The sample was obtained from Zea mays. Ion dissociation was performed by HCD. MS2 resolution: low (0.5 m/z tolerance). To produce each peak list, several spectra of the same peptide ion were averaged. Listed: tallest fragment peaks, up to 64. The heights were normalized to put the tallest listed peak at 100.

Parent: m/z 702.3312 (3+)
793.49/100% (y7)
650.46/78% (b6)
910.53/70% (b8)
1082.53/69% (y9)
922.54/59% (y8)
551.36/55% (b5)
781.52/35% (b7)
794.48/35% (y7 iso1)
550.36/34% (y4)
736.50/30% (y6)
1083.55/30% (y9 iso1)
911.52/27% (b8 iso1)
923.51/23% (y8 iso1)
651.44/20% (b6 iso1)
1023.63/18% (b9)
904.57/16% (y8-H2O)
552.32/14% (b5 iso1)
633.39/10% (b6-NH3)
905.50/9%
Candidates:
1) HSVNLVMELC(cam)EGGELFDR (prob. 99%)
Mods: carbamidomethylation on C10
Intensity explained: 99%
Backbone bonds with an ion: 9 of 17